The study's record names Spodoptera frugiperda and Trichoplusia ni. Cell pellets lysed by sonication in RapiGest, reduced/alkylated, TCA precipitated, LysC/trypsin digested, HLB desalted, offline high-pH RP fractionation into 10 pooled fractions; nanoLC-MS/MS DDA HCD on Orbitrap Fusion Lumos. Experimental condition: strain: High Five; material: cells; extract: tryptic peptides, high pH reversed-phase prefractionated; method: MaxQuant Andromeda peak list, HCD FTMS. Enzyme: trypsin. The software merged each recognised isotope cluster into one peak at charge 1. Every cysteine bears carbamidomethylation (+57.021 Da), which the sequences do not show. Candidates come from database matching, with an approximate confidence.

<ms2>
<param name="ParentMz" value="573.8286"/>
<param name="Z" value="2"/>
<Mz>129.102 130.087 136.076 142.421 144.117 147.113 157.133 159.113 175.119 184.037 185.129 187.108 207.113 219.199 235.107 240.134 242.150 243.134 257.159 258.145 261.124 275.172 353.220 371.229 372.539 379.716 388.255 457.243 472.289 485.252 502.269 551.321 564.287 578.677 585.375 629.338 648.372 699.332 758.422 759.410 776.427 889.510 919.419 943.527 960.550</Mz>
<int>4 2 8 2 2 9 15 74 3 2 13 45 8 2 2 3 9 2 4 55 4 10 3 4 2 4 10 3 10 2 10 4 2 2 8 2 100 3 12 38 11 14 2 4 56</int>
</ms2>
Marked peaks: y1+ 147.113, y2+ 275.172, y3+ 388.255, y4+ 551.321, y5+ 648.372, y6+ 776.427, y7+ 889.510, y8+ 960.550, b2+ 187.108, b3+ 258.145, b4+ 371.229, b7+ 759.410, y1-H2O+ 129.102, y1-NH3+ 130.087, y2-H2O+ 257.159, y8-NH3+ 943.527, b3-H2O+ 240.134, b4-H2O+ 353.220, a2+ 159.113, internal AL-CO 157.133, internal AL 185.129, internal LQ 242.150, internal PY 261.124, internal LQPY 502.269, imm. Y 136.076
Possible identities:
1) SVALQPYLQK (almost certain, 99%)
Elemental formula: C53H87N13O15
Calculated mass: 1145.6445 Da
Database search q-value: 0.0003
Protein match: DNA polymerase epsilon catalytic subunit (LOC113505019, A0A7E5WSR5)
Residues the ladder does not order: S1-V2